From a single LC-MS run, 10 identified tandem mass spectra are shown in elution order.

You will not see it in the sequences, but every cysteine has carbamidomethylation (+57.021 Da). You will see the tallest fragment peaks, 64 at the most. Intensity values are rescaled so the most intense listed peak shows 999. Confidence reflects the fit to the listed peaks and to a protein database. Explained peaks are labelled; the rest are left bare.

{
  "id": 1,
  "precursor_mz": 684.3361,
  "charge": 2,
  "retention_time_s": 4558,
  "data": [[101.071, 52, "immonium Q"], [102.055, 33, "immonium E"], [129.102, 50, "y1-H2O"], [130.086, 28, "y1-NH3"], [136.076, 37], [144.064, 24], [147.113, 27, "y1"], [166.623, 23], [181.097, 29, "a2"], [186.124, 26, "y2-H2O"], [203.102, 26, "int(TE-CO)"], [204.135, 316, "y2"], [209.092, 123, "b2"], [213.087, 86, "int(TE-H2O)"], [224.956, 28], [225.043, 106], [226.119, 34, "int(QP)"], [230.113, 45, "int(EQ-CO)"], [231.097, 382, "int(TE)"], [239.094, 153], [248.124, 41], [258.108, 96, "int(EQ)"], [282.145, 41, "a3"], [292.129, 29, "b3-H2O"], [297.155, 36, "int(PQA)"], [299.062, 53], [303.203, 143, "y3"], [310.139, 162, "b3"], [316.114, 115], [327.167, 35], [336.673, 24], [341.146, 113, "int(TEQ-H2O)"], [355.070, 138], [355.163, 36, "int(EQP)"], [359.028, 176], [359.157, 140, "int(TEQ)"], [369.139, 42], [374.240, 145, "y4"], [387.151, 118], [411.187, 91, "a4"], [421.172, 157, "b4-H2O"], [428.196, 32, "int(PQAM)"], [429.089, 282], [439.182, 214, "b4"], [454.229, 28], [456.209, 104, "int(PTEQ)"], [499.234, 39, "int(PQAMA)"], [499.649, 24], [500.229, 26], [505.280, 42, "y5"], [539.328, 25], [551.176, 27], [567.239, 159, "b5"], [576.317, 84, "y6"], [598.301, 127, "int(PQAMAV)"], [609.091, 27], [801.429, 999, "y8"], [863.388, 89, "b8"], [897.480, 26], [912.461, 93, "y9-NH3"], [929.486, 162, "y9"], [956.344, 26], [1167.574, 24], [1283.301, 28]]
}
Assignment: (pyro)-QPTEQPQAMAVGK
Match probability: 99%
Alternatives: -
PTMs: cyclisation to pyroglutamate on the N-terminus
Species: Homo sapiens

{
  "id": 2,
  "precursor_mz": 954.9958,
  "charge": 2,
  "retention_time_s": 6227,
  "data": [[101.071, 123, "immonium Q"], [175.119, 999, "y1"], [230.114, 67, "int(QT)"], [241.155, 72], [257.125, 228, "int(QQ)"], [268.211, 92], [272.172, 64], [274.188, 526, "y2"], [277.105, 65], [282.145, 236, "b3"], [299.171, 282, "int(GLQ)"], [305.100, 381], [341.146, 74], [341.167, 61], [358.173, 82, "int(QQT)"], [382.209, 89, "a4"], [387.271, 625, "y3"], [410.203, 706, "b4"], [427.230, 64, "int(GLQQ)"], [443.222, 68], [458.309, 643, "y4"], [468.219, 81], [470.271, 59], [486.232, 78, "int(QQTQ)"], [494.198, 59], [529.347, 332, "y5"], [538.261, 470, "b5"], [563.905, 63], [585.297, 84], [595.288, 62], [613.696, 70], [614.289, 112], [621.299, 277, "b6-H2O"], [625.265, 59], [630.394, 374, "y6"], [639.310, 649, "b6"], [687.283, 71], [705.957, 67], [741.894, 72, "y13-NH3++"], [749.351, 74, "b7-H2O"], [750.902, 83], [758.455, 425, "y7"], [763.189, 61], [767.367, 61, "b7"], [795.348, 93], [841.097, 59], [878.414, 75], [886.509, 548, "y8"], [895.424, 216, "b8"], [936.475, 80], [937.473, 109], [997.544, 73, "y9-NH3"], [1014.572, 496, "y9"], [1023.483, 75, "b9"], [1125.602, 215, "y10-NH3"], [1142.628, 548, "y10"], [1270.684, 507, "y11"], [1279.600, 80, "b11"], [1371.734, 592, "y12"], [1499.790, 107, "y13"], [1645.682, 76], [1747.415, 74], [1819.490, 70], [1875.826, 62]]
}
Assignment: (pyro)-QGLQQTQQQQQTAALVR
Match probability: 99%
Alternatives: -
PTMs: cyclisation to pyroglutamate on the N-terminus

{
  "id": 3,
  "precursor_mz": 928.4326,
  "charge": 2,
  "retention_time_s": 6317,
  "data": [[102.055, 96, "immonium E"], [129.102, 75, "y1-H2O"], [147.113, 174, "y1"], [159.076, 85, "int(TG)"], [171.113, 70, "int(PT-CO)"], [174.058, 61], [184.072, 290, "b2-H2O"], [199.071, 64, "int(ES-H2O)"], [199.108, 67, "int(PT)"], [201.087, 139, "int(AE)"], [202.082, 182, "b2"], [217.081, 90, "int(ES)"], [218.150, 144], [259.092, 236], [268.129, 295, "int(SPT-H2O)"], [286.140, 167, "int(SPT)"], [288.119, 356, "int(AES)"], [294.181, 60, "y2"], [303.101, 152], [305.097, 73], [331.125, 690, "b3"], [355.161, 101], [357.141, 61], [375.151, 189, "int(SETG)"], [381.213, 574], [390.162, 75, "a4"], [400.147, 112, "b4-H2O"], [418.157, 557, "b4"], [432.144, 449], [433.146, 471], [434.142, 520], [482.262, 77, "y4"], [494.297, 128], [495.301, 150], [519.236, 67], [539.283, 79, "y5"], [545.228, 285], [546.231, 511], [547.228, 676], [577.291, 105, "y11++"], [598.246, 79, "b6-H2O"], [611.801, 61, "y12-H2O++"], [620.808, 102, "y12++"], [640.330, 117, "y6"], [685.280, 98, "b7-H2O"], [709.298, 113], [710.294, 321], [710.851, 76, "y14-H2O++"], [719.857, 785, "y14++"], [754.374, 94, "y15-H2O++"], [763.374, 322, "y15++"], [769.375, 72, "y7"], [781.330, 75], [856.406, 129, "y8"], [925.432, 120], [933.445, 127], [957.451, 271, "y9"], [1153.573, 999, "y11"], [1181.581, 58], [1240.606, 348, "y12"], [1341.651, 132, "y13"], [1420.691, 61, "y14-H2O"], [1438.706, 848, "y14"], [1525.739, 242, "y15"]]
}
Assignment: (carb)-SAESPTSPVTSETGSTFK
Match probability: 99%
Alternatives: -
PTMs: carbamylation on the N-terminus
Species: Homo sapiens

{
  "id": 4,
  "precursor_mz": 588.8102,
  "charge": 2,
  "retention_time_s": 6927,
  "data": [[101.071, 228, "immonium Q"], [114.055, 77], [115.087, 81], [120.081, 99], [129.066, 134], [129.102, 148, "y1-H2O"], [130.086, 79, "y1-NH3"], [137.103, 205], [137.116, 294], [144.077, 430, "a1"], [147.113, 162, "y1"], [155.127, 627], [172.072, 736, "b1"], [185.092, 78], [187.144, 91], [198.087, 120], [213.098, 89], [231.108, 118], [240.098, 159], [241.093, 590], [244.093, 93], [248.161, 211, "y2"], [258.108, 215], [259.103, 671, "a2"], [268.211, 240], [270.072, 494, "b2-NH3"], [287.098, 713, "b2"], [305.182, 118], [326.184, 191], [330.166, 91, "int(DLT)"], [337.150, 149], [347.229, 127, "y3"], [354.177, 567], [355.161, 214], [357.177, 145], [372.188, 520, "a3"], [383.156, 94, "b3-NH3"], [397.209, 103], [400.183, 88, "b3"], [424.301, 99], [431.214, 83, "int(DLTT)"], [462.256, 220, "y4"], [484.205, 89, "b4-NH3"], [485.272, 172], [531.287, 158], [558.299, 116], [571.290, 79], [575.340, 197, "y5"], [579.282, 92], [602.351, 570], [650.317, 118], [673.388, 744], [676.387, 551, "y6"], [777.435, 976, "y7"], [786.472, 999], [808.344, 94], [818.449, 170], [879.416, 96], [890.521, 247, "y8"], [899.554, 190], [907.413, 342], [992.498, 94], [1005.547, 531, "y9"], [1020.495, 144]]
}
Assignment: (carb)-QDLTTLDVTK
Match probability: 99%
Alternatives: -
PTMs: carbamylation on the N-terminus

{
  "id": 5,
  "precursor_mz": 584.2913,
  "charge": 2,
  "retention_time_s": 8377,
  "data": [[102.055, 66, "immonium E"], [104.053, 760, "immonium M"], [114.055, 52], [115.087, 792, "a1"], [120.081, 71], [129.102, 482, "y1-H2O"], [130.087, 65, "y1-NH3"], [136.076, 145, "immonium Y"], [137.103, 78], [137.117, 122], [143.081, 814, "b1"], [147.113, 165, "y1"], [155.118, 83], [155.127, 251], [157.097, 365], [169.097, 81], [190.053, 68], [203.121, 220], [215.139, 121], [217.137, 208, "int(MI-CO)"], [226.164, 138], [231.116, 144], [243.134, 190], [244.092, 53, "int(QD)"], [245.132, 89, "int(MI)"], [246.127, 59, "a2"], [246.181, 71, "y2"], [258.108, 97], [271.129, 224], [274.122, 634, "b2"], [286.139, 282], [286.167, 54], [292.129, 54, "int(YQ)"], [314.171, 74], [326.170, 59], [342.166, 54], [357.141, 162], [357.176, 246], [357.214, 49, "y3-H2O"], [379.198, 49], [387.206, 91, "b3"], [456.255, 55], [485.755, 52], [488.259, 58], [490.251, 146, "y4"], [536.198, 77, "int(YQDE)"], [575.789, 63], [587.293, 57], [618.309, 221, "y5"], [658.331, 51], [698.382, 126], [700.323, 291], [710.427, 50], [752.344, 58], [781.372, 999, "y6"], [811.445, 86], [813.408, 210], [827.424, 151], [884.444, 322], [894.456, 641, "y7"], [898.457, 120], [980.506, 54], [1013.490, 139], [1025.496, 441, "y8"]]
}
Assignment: (carb)-VMIYQDEVK
Match probability: 99%
Alternatives: -
PTMs: carbamylation on the N-terminus
Species: Homo sapiens

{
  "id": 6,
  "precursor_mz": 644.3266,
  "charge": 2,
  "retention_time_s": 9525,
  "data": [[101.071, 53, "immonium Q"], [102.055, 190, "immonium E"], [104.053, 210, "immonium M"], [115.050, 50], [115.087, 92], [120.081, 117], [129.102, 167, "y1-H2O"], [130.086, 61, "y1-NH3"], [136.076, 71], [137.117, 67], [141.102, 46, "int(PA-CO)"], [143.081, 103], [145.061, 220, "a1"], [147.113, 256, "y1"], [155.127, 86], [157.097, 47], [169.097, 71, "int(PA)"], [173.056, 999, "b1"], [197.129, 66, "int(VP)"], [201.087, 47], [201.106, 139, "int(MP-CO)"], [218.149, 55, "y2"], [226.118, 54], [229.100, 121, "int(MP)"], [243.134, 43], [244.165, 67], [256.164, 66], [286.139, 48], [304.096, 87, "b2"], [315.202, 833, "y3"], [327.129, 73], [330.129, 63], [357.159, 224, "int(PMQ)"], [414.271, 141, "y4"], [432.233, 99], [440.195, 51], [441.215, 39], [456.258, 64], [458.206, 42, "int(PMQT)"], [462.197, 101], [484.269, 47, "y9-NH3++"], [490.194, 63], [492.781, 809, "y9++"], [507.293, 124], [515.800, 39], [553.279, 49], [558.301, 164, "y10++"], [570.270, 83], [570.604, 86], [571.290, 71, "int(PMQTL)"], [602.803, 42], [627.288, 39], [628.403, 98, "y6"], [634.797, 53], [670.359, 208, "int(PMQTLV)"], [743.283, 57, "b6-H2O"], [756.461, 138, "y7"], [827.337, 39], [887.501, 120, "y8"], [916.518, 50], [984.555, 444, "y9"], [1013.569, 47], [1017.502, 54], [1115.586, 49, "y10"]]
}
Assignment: (carb)-EMPMQTLVPAK
Match probability: 99%
Alternatives: -
PTMs: carbamylation on the N-terminus
Species: Homo sapiens

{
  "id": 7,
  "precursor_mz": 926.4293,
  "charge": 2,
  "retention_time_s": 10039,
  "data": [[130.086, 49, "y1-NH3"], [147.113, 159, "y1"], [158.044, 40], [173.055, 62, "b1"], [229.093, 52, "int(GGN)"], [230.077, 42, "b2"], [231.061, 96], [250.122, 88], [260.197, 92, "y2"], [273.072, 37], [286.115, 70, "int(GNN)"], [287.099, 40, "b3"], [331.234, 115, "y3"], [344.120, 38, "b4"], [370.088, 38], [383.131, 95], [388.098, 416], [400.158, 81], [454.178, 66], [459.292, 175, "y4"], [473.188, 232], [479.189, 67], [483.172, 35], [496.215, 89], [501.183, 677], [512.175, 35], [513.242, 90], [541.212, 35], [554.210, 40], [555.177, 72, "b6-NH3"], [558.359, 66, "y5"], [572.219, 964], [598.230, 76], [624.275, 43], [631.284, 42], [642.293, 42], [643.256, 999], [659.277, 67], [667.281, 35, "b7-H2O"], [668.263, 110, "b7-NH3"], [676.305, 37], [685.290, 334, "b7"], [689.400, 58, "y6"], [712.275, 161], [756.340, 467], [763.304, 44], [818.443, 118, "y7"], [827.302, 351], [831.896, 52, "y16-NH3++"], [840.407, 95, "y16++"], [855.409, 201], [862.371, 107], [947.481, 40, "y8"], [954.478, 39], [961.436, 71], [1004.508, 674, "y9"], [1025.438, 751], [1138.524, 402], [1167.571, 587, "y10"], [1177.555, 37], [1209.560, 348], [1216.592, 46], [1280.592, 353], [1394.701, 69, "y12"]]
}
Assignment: (carb)-EGGGNNLYGEEMVQALK
Match probability: 99%
Alternatives: -
PTMs: carbamylation on the N-terminus
Species: Homo sapiens

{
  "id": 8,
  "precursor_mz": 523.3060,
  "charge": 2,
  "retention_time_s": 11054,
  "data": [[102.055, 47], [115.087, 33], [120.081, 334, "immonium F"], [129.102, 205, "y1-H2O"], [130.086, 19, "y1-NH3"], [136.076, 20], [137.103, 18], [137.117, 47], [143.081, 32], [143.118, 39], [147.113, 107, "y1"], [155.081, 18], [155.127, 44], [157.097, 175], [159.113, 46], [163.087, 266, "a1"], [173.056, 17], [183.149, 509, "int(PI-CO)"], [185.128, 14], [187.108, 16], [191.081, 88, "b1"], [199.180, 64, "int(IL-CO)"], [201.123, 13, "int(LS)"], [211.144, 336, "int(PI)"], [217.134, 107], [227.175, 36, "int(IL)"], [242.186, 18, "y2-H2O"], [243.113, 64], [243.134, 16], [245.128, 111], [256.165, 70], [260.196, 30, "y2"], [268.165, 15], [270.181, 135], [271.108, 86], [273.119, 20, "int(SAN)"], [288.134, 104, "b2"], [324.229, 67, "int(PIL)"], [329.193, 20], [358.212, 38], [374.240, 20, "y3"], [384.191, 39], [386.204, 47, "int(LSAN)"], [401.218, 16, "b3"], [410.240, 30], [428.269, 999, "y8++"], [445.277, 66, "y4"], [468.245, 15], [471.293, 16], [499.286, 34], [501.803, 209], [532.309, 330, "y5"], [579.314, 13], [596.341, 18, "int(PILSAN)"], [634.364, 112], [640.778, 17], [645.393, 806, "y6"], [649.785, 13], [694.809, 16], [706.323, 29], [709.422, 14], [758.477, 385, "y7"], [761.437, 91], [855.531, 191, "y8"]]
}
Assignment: (carb)-FPILSANIK
Match probability: 99%
Alternatives: -
PTMs: carbamylation on the N-terminus
Species: Homo sapiens

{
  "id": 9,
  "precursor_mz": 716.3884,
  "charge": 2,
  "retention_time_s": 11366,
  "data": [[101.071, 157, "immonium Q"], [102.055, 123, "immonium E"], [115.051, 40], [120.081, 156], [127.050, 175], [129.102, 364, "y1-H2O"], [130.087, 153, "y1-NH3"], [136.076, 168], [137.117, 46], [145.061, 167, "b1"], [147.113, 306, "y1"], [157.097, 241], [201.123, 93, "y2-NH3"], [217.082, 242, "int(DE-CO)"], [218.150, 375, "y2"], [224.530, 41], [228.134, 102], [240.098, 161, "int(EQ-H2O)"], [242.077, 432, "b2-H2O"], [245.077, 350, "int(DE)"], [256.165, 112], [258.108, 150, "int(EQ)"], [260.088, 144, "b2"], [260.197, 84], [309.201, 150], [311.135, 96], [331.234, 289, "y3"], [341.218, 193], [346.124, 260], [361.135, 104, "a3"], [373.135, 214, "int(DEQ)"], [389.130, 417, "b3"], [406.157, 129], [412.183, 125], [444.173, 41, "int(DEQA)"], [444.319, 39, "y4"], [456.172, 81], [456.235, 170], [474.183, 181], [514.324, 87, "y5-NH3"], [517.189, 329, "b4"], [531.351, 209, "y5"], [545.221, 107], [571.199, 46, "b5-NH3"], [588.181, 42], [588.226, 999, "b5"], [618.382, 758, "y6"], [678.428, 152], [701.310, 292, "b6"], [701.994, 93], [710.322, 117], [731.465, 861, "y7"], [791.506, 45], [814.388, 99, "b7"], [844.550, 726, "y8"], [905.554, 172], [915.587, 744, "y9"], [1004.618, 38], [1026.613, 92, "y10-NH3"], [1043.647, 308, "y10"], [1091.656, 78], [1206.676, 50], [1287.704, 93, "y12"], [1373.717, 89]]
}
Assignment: (carb)-TDEQALLSSILAK
Match probability: 99%
Alternatives: -
PTMs: carbamylation on the N-terminus
Species: Homo sapiens

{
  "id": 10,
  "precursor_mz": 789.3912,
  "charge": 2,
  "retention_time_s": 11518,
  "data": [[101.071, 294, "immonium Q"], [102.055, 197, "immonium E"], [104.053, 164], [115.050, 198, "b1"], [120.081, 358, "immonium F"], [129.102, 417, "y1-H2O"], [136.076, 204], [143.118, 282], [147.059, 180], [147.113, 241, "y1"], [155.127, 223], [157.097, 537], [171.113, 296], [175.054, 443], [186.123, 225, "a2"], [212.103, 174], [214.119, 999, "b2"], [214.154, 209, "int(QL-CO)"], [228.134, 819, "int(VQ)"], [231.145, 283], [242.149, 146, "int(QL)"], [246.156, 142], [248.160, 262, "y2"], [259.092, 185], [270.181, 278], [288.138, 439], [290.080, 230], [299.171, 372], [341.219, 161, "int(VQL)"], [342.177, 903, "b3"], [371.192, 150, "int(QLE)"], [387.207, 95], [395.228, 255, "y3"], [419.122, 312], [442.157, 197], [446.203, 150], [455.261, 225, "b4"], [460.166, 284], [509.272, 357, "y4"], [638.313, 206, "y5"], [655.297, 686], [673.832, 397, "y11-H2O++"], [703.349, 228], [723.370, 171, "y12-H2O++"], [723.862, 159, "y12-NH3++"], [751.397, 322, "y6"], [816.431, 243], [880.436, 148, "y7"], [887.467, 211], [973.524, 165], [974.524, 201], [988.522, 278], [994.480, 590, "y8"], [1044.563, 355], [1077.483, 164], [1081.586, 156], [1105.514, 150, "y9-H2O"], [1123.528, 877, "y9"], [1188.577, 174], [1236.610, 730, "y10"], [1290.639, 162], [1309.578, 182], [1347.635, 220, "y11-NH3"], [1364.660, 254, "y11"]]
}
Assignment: (carb)-AVQLENELENFTK
Match probability: 99%
Alternatives: -
PTMs: carbamylation on the N-terminus
Species: Homo sapiens

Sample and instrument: The biological source of the sample is Homo sapiens. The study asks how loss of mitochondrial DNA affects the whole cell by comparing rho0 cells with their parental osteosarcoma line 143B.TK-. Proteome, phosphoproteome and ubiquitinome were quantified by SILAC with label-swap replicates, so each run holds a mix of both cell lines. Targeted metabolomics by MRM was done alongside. SILAC-labelled rho0 and 143B.TK- cells mixed; proteome analysed unfractionated or pH-fractionated; peptides fractionated and TiO2-enriched for phosphopeptides; ubiquitin remnant enrichment; shotgun LC-MS/MS on Q Exactive. Conditions of this sample: material: cells; strain: 143B.TK- and its rho0 derivative (mixed); method: SILAC labelling, Q Exactive; silac mix: rho0 cells versus parental 143B.TK- cells. The proteins underwent trypsin digestion. The peptide ions were fragmented by HCD.